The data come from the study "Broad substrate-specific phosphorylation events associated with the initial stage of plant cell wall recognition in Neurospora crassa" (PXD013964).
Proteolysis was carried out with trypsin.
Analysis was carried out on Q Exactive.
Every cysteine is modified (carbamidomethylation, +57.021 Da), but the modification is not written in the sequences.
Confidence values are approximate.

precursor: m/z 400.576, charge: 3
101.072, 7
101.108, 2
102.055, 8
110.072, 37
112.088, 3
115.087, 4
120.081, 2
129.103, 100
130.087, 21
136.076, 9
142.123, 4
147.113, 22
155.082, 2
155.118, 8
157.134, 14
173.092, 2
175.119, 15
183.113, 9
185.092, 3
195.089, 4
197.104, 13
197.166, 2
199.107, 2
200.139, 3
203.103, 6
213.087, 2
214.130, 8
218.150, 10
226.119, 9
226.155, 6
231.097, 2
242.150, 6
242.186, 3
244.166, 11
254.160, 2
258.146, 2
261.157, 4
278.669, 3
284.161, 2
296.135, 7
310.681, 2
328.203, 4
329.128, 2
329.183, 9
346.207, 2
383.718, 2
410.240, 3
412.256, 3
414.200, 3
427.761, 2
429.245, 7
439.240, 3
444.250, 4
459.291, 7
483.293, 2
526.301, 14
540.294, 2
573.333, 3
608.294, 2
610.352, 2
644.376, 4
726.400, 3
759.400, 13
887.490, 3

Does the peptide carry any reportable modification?
None.

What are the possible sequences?
KALKDANLQAK
Confidence in the match: 0.99
Alternatives: none

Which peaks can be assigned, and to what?
101.072 Imm-Q, 101.108 a1, 129.103 y1-H2O, 130.087 y1-NH3, 147.113 y1, 183.113 b2-NH3, 200.139 b2, 218.150 y2, 329.183 y3-NH3, 346.207 y3, 414.200 internal DANL, 427.761 b8 2+, 444.250 y8 2+, 459.291 y4, 573.333 y5, 610.352 b6-NH3, 644.376 y6, 759.400 y7, 887.490 y8

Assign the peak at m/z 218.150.
The ion y2 accounts for m/z 218.150: the last 2 residues (AK), charge 1+.

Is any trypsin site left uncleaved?
The sequence shows 2: after K1 and K4.